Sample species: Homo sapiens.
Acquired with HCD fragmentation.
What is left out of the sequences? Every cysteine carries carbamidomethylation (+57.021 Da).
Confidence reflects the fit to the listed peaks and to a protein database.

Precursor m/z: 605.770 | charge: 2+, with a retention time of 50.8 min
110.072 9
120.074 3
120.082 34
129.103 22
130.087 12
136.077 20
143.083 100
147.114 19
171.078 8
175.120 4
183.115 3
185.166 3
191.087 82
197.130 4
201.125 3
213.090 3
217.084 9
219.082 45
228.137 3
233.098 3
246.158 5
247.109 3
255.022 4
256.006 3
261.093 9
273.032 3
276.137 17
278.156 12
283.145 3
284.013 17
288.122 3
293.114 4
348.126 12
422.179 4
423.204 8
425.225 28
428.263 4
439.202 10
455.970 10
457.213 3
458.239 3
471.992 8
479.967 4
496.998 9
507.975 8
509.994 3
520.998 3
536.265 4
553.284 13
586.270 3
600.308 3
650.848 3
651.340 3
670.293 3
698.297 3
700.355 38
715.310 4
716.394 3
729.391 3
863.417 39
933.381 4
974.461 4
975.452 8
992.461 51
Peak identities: 120.08 = imm(F); 129.10 = y1-H2O; 130.09 = y1-NH3; 136.08 = imm(Y); 147.11 = y1; 191.09 = a2; 219.08 = b2; 233.10 = int. ME-CO; 261.09 = int. ME; 276.14 = int. FQ; 278.16 = y2; 293.11 = int. EY; 348.13 = b3; 423.20 = int. FQF; 425.23 = y3; 439.20 = int. YFQ; 553.28 = y4; 586.27 = int. YFQF; 700.36 = y5; 863.42 = y6; 933.38 = b7; 974.46 = y7-H2O; 992.46 = y7
Top candidate: SMEYFQFMK
Reliability: 99%
Other contenders: none in contention
Chemical formula: C56H79N11O15S2
Calculated monoisotopic mass: 1209.5199 Da
Bond coverage: 7 of 8
Neutral mass: 1209.525 Da
Residues the ladder does not order: S1-M2